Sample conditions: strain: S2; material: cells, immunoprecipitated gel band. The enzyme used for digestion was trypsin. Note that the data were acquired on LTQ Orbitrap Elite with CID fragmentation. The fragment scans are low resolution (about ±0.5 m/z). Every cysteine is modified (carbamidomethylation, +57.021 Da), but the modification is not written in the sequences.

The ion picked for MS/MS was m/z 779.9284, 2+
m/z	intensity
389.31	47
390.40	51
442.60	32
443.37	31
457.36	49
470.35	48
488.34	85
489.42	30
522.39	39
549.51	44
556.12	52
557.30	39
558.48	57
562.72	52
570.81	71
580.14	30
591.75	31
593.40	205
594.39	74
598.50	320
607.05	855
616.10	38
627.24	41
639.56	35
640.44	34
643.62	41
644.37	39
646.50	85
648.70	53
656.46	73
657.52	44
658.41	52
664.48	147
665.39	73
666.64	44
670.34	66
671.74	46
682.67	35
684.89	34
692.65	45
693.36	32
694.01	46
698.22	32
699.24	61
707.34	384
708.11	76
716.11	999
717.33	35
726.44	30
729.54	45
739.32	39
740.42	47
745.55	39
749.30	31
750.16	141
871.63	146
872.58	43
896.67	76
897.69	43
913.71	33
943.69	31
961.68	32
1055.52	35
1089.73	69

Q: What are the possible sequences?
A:
#1 RLAETVSRPSDTVK (near certain)

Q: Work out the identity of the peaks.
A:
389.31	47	unknown
390.40	51	unknown
442.60	32	unknown
443.37	31	unknown
457.36	49	unknown
470.35	48	b4
488.34	85	unknown
489.42	30	unknown
522.39	39	unknown
549.51	44	unknown
556.12	52	unknown
557.30	39	unknown
558.48	57	unknown
562.72	52	unknown
570.81	71	unknown
580.14	30	unknown
591.75	31	unknown
593.40	205	unknown
594.39	74	unknown
598.50	320	unknown
607.05	855	b11²⁺
616.10	38	unknown
627.24	41	unknown
639.56	35	unknown
640.44	34	unknown
643.62	41	unknown
644.37	39	unknown
646.50	85	y6
648.70	53	unknown
656.46	73	unknown
657.52	44	unknown
658.41	52	unknown
664.48	147	unknown
665.39	73	unknown
666.64	44	unknown
670.34	66	unknown
671.74	46	unknown
682.67	35	unknown
684.89	34	unknown
692.65	45	unknown
693.36	32	unknown
694.01	46	unknown
698.22	32	unknown
699.24	61	unknown
707.34	384	b13²⁺
708.11	76	unknown
716.11	999	unknown
717.33	35	unknown
726.44	30	unknown
729.54	45	unknown
739.32	39	unknown
740.42	47	b7-NH3
745.55	39	unknown
749.30	31	unknown
750.16	141	unknown
871.63	146	y8-H2O
872.58	43	unknown
896.67	76	b8-NH3
897.69	43	b8-NH3 13C
913.71	33	b8
943.69	31	unknown
961.68	32	unknown
1055.52	35	unknown
1089.73	69	y10

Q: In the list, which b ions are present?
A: b4, b8, b11 and b13.

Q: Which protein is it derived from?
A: Period circadian protein (per, P07663), residues 533 to 546.